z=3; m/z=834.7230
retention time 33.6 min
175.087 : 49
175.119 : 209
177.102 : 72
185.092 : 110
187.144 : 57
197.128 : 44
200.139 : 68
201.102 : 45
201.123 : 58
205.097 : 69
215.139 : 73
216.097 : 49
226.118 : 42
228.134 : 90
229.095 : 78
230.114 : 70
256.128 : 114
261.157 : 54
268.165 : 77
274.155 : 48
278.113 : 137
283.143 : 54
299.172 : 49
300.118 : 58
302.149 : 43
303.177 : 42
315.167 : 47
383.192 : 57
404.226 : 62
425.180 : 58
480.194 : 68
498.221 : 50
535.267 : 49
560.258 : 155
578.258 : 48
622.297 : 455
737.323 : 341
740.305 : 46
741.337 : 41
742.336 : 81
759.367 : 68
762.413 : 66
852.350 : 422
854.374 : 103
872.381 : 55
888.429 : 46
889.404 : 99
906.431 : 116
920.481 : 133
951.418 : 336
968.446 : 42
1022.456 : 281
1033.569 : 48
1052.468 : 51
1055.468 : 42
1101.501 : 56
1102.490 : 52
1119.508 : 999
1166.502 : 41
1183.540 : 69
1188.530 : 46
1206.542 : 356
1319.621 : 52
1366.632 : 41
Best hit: LTNNSTQFYNISPAVDDSMTQR (prob. 99%)
Mods: none
Molecular formula: C105H164N30O39S
Backbone bonds with an ion: 15 of 21
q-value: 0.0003
Protein's organism: Saccharomyces cerevisiae
Observed mass: 2501.147 Da
Fragment matches: y1 = 175.12, int(SP) = 185.09, a2 = 187.14, b2-H2O = 197.13, int(NI-CO) = 200.14, int(IS) = 201.12, b2 = 215.14, int(TN) = 216.10, int(NI) = 228.13, int(NN) = 229.10, int(TQ) = 230.11, int(SPA) = 256.13, int(PAV) = 268.17, int(YN) = 278.11, y2 = 303.18, int(NIS) = 315.17, int(PAVD) = 383.19, y3 = 404.23, int(FYN) = 425.18, int(PAVDD) = 498.22, y4 = 535.27, y10²⁺ = 560.26, y5 = 622.30, y6 = 737.32, b7-NH3 = 742.34, b7 = 759.37, y7 = 852.35, b8-NH3 = 889.40, b8 = 906.43, y8 = 951.42, y9 = 1022.46, b9-NH3 = 1052.47, y10-H2O = 1101.50, y10-NH3 = 1102.49, y10 = 1119.51, b10-NH3 = 1166.50, b10 = 1183.54, y11-H2O = 1188.53, y11 = 1206.54, y12 = 1319.62, b12-NH3 = 1366.63
Probable co-eluting peptide: HNNNPYLNSPSDILGTGTGIASTR/3 at m/z 833.75, with b4 = 480.19, b6 = 740.31, y8 = 762.41, y10 = 920.48, y11 = 1033.57

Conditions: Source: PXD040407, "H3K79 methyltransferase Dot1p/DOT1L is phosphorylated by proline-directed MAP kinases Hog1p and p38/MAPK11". The sample was sourced from Saccharomyces cerevisiae. Peptides analysed by nano-LC-MS/MS with HCD on an Orbitrap (Q Exactive). Sample details: material: purified Dot1p protein (gel band). The sample was digested using trypsin. Acquisition instrument: Q Exactive HF.